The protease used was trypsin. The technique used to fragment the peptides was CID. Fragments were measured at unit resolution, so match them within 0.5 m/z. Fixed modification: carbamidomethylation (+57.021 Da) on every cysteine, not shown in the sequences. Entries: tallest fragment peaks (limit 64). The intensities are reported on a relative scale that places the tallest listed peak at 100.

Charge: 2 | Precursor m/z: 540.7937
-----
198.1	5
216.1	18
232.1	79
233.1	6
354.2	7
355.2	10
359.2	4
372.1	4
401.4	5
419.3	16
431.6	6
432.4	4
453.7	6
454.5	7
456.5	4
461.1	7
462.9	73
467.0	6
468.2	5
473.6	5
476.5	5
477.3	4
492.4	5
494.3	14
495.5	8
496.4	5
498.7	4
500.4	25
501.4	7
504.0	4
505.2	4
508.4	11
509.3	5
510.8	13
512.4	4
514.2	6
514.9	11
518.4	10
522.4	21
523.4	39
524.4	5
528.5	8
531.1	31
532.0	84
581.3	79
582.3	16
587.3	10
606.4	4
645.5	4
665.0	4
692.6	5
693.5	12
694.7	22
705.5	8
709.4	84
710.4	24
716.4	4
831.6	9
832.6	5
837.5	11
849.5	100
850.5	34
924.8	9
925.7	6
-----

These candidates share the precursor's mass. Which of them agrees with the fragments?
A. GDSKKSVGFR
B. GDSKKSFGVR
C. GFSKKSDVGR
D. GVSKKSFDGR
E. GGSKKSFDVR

GVSKKSFDGR, option D. b and y ions matched: 4 for A, 4 for B, 4 for C, 15 for D and 3 for E.

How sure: 99%
Assigned peaks:
* 216.1 = a3+
* 232.1 = y2+
* 354.2 = b4-H2O+
* 355.2 = b4-NH3+
* 419.3 = y7++
* 462.9 = y8++
* 494.3 = y4+
* 500.4 = b5+
* 501.4 = b5+ 13C
* 512.4 = y9++
* 532.0 = precursor-H2O++
* 581.3 = y5+
* 582.3 = y5+ 13C
* 587.3 = b6+
* 709.4 = y6+
* 710.4 = y6+ 13C
* 716.4 = b7-H2O+
* 837.5 = y7+
* 849.5 = b8+
* 850.5 = b8+ 13C